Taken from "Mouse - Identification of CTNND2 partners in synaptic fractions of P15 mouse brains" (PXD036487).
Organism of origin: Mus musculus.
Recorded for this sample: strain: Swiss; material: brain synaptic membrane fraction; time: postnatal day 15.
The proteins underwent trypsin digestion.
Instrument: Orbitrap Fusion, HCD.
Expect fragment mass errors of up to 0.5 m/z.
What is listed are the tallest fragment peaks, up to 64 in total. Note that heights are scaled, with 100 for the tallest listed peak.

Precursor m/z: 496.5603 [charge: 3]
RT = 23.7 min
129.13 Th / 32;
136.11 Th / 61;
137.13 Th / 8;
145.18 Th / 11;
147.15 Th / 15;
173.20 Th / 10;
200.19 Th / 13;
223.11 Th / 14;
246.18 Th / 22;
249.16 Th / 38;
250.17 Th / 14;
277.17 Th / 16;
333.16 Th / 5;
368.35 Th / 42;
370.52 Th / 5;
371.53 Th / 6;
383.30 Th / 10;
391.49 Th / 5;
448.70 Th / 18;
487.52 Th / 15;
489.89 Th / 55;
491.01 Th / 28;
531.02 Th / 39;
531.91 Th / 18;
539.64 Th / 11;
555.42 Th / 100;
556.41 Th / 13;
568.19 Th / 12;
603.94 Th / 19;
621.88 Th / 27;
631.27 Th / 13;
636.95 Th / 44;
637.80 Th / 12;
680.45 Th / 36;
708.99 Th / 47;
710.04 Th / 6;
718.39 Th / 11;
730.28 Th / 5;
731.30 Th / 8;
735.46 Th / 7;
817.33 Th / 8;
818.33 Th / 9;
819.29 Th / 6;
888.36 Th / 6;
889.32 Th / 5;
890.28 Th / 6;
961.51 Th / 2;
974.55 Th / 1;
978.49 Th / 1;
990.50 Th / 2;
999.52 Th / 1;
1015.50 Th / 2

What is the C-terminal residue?
Arginine [R].

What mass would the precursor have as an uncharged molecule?
1486.659 Da, obtained as 3 × (m/z − 1.00728).

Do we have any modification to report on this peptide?
No, there is none to report.

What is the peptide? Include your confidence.
1. AGSYMQDYGSRPR, 0.99

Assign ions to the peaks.
129.13 [b2], 136.11 [imm Y], 246.18 [y6³⁺], 368.35 [y6²⁺], 370.52 [y9³⁺], 487.52 [b9²⁺], 489.89 [y8²⁺], 531.02 [b10²⁺], 555.42 [y9²⁺], 636.95 [y10²⁺], 680.45 [y11²⁺], 708.99 [y12²⁺], 718.39 [y6-NH3], 735.46 [y6], 978.49 [y8]

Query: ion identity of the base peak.
m/z 555.42: y9²⁺, the last 9 residues (MQDYGSRPR), charge 2+.